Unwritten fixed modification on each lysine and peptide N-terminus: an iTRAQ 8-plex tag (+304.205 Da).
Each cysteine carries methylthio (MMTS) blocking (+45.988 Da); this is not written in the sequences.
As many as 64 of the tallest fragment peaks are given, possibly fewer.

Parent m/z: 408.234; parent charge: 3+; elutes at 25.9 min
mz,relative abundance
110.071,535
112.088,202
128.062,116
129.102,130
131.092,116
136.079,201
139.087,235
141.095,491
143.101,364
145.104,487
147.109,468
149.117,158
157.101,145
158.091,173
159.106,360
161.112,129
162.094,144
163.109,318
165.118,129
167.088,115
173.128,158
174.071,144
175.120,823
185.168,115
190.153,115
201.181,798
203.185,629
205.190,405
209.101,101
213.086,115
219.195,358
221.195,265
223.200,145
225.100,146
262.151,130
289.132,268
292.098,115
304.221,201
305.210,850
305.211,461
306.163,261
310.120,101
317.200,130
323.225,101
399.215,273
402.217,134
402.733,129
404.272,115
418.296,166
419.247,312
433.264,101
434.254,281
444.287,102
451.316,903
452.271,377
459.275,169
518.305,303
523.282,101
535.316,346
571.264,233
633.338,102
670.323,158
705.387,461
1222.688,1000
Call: ERDVIMR [near certain]
Mods: only the fixed ones; Chemical formula: C44[13C]7H91N16[15N]O15S; Theoretical neutral mass: 1221.6806 Da; Matched intensity: 26%; Bonds covered: 6 of 6; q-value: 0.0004
Assigned peaks: immonium R-NH3 (112.088); y1-NH3 (158.091); y1 (175.120); y2-NH3 (289.132); y2 (306.163); y3-NH3 (402.217); b4²⁺ (402.733); y3 (419.247); b1 (434.254); b5²⁺ (459.275); y4 (518.305); y5 (633.338); b3 (705.387); precursor (1222.688)

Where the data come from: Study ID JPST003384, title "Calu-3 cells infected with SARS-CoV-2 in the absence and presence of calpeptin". Sample from Homo sapiens. Experimental condition: strain: Calu-3; material: cells. Cleaved with trypsin. For these measurements the instrument was TripleTOF 5600.